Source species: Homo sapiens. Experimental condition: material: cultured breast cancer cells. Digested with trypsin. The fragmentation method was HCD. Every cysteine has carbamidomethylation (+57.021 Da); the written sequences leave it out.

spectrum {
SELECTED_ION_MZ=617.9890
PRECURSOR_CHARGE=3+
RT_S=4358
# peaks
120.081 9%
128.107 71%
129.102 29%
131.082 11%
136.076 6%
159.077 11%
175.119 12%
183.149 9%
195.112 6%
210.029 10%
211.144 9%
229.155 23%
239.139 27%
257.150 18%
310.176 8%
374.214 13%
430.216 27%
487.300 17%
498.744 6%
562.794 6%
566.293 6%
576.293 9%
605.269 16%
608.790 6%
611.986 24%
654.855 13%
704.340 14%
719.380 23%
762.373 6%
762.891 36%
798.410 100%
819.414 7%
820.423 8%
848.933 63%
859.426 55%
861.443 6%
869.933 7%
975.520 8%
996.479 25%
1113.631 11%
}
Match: [Acetyl]-ITASEALKHPWICQR
Probability: 99%
PTMs: acetylation on the N-terminus; Monoisotopic mass: 1850.9461 Da; Error: -0.5 ppm; Share of listed intensity explained: 76%; Backbone bonds with an ion: 11 of 14; Protein's organism: Homo sapiens; Measured neutral mass: 1850.945 Da
Peak labels: 798.410 [y13++]; 128.107 [a1]; 848.933 [y14++]; 859.426 [y6]; 762.891 [y12++]; 430.216 [y6++]; 239.139 [b2-H2O]; 996.479 [y7]; 611.986 [prec-H2O+++]; 719.380 [y11++]; 229.155 [a2]; 257.150 [b2]; 654.855 [y10++]; 175.119 [y1]; 131.082 [internal AS-CO]; 159.077 [internal AS]; 576.293 [y4]; 975.520 [b9-H2O]; 310.176 [b3-H2O]; 498.744 [y7++]; 566.293 [y14+++]; 562.794 [y8++]; 762.373 [y5]